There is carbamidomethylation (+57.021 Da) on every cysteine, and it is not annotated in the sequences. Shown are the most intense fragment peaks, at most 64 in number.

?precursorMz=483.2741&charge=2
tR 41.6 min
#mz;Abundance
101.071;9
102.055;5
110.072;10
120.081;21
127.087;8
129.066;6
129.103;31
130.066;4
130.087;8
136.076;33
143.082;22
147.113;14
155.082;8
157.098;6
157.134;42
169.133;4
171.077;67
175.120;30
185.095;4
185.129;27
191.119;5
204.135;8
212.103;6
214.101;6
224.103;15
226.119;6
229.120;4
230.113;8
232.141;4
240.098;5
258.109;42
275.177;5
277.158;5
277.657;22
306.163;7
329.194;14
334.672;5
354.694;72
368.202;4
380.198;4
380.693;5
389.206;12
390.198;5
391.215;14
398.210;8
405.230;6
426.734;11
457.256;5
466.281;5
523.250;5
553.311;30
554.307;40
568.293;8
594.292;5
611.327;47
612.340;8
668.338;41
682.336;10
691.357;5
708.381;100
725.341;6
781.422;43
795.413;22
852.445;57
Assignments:
* 781.422 = y6
* 157.134 = a2
* 668.338 = y5
* 136.076 = immonium Y
* 553.311 = y4
* 175.120 = y1
* 185.129 = b2
* 391.215 = y6++
* 426.734 = y7++
* 277.158 = y4++
* 334.672 = y5++
* 466.281 = y3
Rank 1: LALDSYKR
Confidence: almost certain
Formula: C43H72N12O13
Monoisotopic mass: 964.5342 Da
Explained intensity: 26%
Cleavages seen: 6 of 7
Observed mass: 964.534 Da

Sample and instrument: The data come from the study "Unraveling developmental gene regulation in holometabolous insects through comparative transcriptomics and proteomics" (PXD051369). The sample was taken from Bombyx mori. Conditions of this sample: material: whole animal; time: pupa, day 3 post-pupation; stage: pupa. Proteins were proteolysed with trypsin. Instrument = Orbitrap Exploris 480; fragmentation = HCD.